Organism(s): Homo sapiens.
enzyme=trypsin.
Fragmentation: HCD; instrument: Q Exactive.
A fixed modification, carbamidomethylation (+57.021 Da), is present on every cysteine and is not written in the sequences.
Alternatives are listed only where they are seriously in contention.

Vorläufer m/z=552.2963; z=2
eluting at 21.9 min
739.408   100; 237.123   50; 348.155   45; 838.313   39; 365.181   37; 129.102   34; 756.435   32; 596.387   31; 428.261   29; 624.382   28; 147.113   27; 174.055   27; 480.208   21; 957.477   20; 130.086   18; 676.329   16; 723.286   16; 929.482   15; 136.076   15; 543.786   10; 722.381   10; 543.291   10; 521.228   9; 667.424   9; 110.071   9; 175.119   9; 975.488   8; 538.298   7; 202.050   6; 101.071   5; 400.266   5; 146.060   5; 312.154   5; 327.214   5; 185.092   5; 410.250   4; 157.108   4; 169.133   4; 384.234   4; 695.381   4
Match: RVATPVDW(+31.99)K, probability 0.90
Error: +0.9 ppm; Intensity explained: 64%; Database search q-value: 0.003; Order taken from the database: R1-A3, P5-V6
Marked peaks: y1-H2O (129.102), y1-NH3 (130.086), y1 (147.113), internal PVD (312.154), b3 (327.214), y2-NH3 (348.155), y2 (365.181), a4 (400.266), b4-H2O (410.250), b4 (428.261), y3 (480.208), precursor-H2O^2 (543.291), precursor-NH3^2 (543.786), a6 (596.387), b6 (624.382), y5 (676.329), b7-NH3 (722.381), b7 (739.408), a8 (929.482), b8 (957.477)